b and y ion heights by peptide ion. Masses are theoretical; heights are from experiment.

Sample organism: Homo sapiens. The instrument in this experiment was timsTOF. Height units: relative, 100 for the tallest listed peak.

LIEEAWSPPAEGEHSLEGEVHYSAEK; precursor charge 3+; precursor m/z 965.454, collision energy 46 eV
> 356.218 53 "b3";
> 485.261 57 "b4";
> 556.298 97 "b5";
> 597.288 80 "y5";
> 734.347 100 "y6";
> 743.352 70 "y13++";
> 829.409 76 "b7";
> 833.415 70 "y7";
> 966.952 60 "b18++";
> 1019.479 65 "y9";
> 1033.477 91 "y19++";
> 1076.993 52 "y20++";
> 1149.537 73 "b21++";
> 1170.032 96 "y21++";
> 1205.551 50 "y22++";
> 1270.072 63 "y23++"

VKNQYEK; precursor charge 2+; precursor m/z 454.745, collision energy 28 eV
> 342.214 52 "b3";
> 439.219 60 "y3";
> 470.272 72 "b4";
> 567.277 51 "y4";
> 633.336 48 "b5";
> 681.320 100 "y5";
> 762.378 77 "b6";
> 809.415 79 "y6"

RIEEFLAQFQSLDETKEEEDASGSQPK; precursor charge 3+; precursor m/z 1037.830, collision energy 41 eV
> 244.166 51 "y2";
> 459.256 43 "y4";
> 603.310 72 "y6";
> 652.802 58 "y12++";
> 674.347 100 "y7";
> 675.346 46 "b5";
> 703.326 41 "y13++";
> 788.430 41 "b6";
> 789.374 100 "y8";
> 859.467 59 "b7";
> 1033.016 73 "b17++";
> 1047.459 30 "y10"

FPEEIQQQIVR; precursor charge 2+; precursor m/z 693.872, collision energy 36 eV
> 175.119 100 "y1";
> 274.187 90 "y2";
> 374.171 36 "b3";
> 387.271 76 "y3";
> 503.214 53 "b4";
> 616.298 37 "b5";
> 643.389 61 "y5";
> 744.356 86 "b6";
> 771.447 71 "y6";
> 884.531 55 "y7";
> 1013.574 51 "y8";
> 1142.616 37 "y9";
> 1239.669 12 "y10"

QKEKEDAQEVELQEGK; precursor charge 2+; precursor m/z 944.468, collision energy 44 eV
> 386.203 95 "b3";
> 461.235 58 "y4";
> 643.341 76 "b5";
> 703.362 55 "y6";
> 802.430 95 "y7";
> 931.473 64 "y8";
> 957.464 100 "b8";
> 1427.701 27 "b12"

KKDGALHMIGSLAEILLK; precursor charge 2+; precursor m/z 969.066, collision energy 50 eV
> 373.281 49 "y3";
> 500.283 81 "b5";
> 613.367 70 "b6";
> 615.408 64 "y5";
> 750.426 49 "b7";
> 881.466 59 "b8";
> 943.582 100 "y9";
> 994.550 56 "b9";
> 1451.767 37 "b14"

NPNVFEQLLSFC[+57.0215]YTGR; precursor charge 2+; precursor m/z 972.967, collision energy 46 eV
> 333.188 63 "y3";
> 425.214 60 "b4";
> 701.325 43 "b6";
> 803.350 44 "y6";
> 890.383 100 "y7";
> 942.468 39 "b8";
> 1003.467 33 "y8"

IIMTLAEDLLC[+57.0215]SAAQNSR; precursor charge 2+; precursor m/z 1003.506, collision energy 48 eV
> 227.175 18 "b2";
> 358.216 45 "b3";
> 376.194 100 "y3";
> 459.264 61 "b4";
> 504.252 44 "y4";
> 575.290 45 "y5";
> 646.327 38 "y6";
> 733.359 34 "y7";
> 772.427 43 "b7";
> 893.389 52 "y8";
> 1006.473 54 "y9";
> 1119.557 70 "y10";
> 1234.584 31 "y11"

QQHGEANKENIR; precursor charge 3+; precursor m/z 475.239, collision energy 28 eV
> 288.203 57 "y2";
> 330.195 100 "y5++";
> 394.183 63 "b3";
> 402.246 61 "y3";
> 422.735 59 "y7++";
> 515.767 59 "y9++";
> 531.289 60 "y4";
> 584.297 36 "y10++";
> 659.383 28 "y5";
> 765.327 75 "b7";
> 773.426 19 "y6";
> 844.464 24 "y7";
> 973.506 61 "y8";
> 1030.528 33 "y9"